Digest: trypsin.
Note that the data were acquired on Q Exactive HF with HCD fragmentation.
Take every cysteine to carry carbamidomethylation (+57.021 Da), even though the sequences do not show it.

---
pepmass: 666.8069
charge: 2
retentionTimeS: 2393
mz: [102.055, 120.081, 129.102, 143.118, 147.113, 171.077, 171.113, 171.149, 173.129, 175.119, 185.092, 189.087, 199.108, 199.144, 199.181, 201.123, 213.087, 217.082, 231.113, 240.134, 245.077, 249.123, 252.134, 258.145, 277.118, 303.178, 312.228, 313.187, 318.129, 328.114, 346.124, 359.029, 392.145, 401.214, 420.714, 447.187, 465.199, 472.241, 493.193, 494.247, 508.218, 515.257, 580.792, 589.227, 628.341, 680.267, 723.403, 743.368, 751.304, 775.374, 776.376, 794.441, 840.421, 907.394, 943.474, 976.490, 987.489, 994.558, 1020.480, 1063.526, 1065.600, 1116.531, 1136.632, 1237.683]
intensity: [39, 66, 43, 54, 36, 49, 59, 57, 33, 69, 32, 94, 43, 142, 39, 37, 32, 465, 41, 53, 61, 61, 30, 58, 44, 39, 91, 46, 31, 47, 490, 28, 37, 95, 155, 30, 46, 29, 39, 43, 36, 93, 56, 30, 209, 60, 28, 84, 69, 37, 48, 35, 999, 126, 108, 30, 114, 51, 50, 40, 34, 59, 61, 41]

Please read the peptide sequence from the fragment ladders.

With a charge of 2+, the precursor at m/z 666.8069 amounts to 1331.599 Da as a neutral molecule.

The y series is read from the C-terminus and starts from water plus a proton (19.018):
y1 175.119: +156.101 = R
y3 401.214: +226.095 = possibly E + P (order not shown)
y4 515.257: +114.043 = N
y5 628.341: +113.084 = L/I
y6 743.368: +115.027 = D
y7 840.421: +97.053 = P
y8 987.489: +147.068 = F
y9 1116.531: +129.042 = E
Between the last y ion and the whole peptide (MH+): 216.08 = possibly D + T, or E + S (order not shown)

The b series is read from the N-terminus and starts from a proton (1.007):
b2 217.082: +216.075 = possibly D + T, or E + S (order not shown)
b3 346.124: +129.042 = E
b4 493.193: +147.069 = F

So far the sequence reads <216.075>EFPDLN<226.095>R, with masses in place of the unread parts. I and L are not distinguished.

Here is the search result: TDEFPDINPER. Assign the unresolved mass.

The gap of 216.075 is TD, calculated 216.075.
The gap of 226.095 is PE, calculated 226.095.
Peptide mass: 1331.599 Da (calculated).

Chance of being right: 99%
Peak identities:
ion	m/z
y7	840.421
b3	346.124
b2	217.082
y5	628.341
y7(2+)	420.714
y8	987.489
y3	401.214
a2	189.087
y4	515.257
y6	743.368
y1	175.119
imm F	120.081
int. DE	245.077
int. EF-CO	249.123
y9	1116.531
b3-H2O	328.114
a4	465.199
int. EF	277.118
y8(2+)	494.247
b4	493.193
imm E	102.055
int. DEF	392.145
int. PD	213.087
int. PD-CO	185.092
a3	318.129
Probable second peptide in the scan: VVLIGVAGDSGCGK (2+, m/z 666.35): y1 147.113, b2 199.144, b3 312.228, y5 508.218, y7 680.267, y8 751.304, y10 907.394, y11 1020.480